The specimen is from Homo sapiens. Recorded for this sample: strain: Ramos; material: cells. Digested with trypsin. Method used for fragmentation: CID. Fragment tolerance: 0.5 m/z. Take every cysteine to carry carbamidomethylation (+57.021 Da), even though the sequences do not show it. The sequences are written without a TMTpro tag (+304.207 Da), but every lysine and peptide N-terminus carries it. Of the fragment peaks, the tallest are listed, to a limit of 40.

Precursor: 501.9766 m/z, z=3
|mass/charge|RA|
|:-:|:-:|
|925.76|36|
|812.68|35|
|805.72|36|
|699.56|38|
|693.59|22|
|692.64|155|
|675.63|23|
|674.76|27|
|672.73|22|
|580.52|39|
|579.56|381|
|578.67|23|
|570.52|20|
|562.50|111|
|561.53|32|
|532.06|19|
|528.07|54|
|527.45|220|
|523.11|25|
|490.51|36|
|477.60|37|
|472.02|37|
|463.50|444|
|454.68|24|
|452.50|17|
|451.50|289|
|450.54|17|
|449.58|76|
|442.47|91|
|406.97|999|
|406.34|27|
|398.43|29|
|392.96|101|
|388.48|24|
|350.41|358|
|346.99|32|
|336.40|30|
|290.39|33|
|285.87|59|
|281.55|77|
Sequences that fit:
1. HQELLQK - 0.99
PTMs: only the fixed ones; Elemental formula: C55[13C]14H116N14[15N]4O18; Error: +0.9 ppm; Share of listed intensity explained: 83%; Protein: Inner centromere protein (INCENP, Q9NQS7); Order not shown by the fragments: none
Matched peaks: {"451.50": "y1 +K", "579.56": "y2 +Q", "290.39": "y2^2", "692.64": "y3 +L", "346.99": "y3^2", "805.72": "y4 +L", "442.47": "b1 +H", "570.52": "b2 +Q", "285.87": "b2^2", "699.56": "b3 +E", "350.41": "b3^2", "812.68": "b4 +L", "406.97": "b4^2", "925.76": "b5 +L", "463.50": "b5^2", "527.45": "b6^2 +Q", "561.53": "y2-H2O", "562.50": "y2-NH3", "452.50": "y1 M+1", "580.52": "y2 M+1", "693.59": "y3 M+1"}